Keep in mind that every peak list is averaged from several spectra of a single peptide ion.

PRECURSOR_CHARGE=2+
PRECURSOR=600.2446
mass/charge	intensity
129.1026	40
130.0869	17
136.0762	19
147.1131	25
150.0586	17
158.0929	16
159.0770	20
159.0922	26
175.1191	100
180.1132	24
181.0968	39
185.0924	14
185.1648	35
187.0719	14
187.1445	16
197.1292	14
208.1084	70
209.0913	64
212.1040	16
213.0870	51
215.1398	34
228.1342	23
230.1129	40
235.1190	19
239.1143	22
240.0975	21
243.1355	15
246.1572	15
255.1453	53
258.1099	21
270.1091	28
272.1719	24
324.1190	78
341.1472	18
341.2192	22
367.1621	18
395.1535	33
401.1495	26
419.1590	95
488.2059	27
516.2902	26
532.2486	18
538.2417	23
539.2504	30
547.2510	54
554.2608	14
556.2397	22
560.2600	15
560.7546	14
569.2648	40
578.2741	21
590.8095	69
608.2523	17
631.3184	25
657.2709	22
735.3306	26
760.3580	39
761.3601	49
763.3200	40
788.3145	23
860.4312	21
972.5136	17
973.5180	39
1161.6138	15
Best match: QPDAMTHPDGM 99%
Elemental formula: C48H74N14O18S2
Share of listed intensity explained: 28%
Cleavages seen: 5 of 10
Organism: Escherichia coli
Residues the ladder does not order: Q1-D3, T6-H7, P8-G10
Interpreted peaks: 150.06 y1; 419.16 y4; 657.27 y6; 788.31 y7; 341.15 b3; 401.15 y4-18; 208.11 b2-18; 209.09 b2-17; 324.12 b3-17; 395.15 b4-17; 763.32 b7-18; 488.21 b9-18^2; 270.11 internal-PDG

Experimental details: The sample material stems from Escherichia coli. Fragmentation by HCD.